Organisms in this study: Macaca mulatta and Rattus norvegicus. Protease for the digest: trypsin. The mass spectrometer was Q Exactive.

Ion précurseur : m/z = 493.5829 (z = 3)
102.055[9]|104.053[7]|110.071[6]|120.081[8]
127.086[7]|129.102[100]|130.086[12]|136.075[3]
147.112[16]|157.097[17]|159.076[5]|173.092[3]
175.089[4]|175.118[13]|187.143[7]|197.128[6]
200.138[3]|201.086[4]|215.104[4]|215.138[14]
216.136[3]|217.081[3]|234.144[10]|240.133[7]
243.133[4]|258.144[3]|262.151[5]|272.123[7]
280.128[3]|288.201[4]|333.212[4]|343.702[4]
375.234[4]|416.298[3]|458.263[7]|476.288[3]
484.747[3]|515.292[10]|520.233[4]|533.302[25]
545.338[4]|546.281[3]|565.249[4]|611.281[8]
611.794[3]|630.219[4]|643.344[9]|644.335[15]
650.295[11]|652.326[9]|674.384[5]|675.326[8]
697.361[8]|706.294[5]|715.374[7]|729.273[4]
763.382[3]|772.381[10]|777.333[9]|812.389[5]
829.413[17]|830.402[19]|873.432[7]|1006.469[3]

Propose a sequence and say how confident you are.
{"KESKDQLSDDVSK": "99%"}

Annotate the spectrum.
102.055 Imm-E
129.102 y1-H2O
130.086 y1-NH3
147.112 y1
173.092 b3++
216.136 y2-H2O
234.144 y2
240.133 b2-H2O
258.144 b2
333.212 y3
565.249 b10-NH3++
650.295 y6
763.382 y7
873.432 y8-H2O
1006.469 y9